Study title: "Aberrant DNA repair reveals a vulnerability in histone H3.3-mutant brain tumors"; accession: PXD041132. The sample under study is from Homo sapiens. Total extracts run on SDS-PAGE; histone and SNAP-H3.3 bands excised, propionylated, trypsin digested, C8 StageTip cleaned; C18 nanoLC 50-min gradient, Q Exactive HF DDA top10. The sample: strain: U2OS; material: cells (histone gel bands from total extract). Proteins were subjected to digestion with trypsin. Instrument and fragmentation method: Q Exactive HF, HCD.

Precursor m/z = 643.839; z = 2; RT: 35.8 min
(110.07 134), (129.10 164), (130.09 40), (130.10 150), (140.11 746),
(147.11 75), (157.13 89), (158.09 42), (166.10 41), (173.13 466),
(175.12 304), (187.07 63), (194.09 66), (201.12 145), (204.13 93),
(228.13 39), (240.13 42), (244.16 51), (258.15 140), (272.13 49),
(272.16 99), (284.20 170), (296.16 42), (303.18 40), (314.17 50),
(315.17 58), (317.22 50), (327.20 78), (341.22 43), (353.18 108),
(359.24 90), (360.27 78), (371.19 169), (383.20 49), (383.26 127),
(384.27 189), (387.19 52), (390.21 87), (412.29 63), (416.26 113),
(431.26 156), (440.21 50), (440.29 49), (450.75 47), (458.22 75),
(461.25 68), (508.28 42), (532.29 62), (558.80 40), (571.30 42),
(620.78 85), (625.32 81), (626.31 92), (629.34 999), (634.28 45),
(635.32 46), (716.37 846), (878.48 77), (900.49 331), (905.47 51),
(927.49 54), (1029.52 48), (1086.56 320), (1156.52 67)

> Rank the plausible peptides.
SLGEK[+56.0262]SPAASGAR
Match probability: 90%

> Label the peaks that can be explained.
y1-NH3 158.09 | a2 173.13 | y1 175.12 | int(GE) 187.07 | b2 201.12 | b3-H2O 240.13 | int(K[+56.0262]S-CO) 244.16 | b3 258.15 | int(K[+56.0262]S) 272.16 | int(EK[+56.0262]-H2O) 296.16 | y3 303.18 | int(EK[+56.0262]) 314.17 | y7++ 315.17 | int(GEK[+56.0262]-H2O) 353.18 | int(GEK[+56.0262]) 371.19 | b4 387.19 | y4 390.21 | y9++ 450.75 | int(GEK[+56.0262]S) 458.22 | y5 461.25 | y6 532.29 | b5 571.30 | y7 629.34 | precursor-NH3++ 635.32 | y8 716.37 | y9 900.49 | y10 1029.52 | y11 1086.56

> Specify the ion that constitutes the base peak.
m/z 629.34 is y7: the last 7 residues (PAASGAR), charge 1+.